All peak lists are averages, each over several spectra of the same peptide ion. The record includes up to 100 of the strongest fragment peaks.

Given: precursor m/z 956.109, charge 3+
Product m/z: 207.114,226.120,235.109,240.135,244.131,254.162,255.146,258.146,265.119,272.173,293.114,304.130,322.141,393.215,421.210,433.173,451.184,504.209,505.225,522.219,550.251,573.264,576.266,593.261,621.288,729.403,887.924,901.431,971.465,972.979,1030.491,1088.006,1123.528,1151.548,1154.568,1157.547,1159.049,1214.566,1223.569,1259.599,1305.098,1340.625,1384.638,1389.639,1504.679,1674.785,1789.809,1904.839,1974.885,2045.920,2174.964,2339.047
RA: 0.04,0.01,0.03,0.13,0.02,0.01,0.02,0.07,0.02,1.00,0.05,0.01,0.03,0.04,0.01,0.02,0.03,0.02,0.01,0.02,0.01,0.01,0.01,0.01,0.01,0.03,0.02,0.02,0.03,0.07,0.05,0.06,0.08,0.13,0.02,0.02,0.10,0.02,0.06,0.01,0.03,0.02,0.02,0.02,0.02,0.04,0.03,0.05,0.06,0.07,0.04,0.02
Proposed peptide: VSAYEAADDGLNMTWAPMVDVSRDPR [90%]
Modified residues: none
Chemical formula: C122H188N34O42S2
Theoretical neutral mass: 2865.3062 Da
Protein: Periplasmic beta-glucosidase (bglX, P33363)
Position in protein: 141-166
Protein's organism: Escherichia coli
Ions assigned: 272.173 [y2], 729.403 [y6], 887.924 [y15^2+], 972.979 [y17^2+], 1030.491 [y18^2+], 1088.006 [y19^2+], 1123.528 [y20^2+], 1159.049 [y21^2+], 1223.569 [y22^2+], 1305.098 [y23^2+], 1340.625 [y24^2+], 258.146 [b3], 421.210 [b4], 550.251 [b5], 621.288 [b6], 254.162 [y2-H2O], 255.146 [y2-NH3], 1154.568 [y10-NH3], 1214.566 [y22-H2O^2+], 240.135 [b3-H2O], 393.215 [a4], 207.114 [int(AY-CO)], 235.109 [int(AY)], 265.119 [int(YE-CO)], 293.114 [int(YE)], 304.130 [int(SAY-H2O)], 322.141 [int(SAY)], 451.184 [int(SAYE)]

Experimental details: The sample was taken from Escherichia coli. Frag. method: HCD.